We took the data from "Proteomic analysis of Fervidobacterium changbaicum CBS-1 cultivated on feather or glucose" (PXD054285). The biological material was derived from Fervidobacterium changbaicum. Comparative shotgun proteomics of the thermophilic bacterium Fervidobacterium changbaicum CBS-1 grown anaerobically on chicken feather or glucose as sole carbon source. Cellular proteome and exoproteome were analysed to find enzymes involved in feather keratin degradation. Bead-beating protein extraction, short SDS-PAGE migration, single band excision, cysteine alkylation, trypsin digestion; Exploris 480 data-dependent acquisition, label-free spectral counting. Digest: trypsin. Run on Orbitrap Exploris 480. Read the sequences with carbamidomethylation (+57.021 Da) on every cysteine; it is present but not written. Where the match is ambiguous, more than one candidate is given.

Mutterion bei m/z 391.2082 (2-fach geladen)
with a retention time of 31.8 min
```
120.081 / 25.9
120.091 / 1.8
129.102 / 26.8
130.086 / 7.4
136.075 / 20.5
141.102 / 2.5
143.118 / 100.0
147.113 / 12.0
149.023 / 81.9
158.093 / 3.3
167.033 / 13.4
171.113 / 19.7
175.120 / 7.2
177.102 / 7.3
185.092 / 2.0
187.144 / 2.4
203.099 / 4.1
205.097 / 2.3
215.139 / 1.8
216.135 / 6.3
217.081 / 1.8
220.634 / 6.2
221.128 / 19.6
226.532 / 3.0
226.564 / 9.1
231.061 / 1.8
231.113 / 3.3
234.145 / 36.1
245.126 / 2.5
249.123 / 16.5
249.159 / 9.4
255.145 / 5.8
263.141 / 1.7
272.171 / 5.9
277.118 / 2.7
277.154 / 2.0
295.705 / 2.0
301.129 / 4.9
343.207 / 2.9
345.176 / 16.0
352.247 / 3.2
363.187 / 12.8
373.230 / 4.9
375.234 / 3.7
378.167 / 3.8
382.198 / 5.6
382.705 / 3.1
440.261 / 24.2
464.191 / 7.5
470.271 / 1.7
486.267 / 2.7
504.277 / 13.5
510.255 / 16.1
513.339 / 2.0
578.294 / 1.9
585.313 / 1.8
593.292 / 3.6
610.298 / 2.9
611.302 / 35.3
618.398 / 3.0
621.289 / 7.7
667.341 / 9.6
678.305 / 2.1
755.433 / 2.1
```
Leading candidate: GLTFESK
Confidence in the match: high
Mods: none
Molecular formula: C35H56N8O12
Theoretical neutral mass: 780.4018 Da
Explained intensity: 55%
Bond coverage: 5 of 6
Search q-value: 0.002
Protein: Aminomethyltransferase (gcvT, A0ABX5QRT6)
Residues: 350-356
Neutral mass: 780.402 Da
Peak identities: imm F 120.08; y1-H2O 129.10; y1-NH3 130.09; a2 143.12; y1 147.11; b2 171.11; internal-LT-CO 187.14; internal-LT 215.14; y2-H2O 216.14; internal-ES 217.08; internal-TF-CO 221.13; internal-TF-H2O 231.11; y2 234.15; internal-TF 249.12; internal-FE 277.12; y3-H2O 345.18; y3 363.19; internal-TFE 378.17; parent-H2O++ 382.20; y4 510.26; y5-H2O 593.29; y5 611.30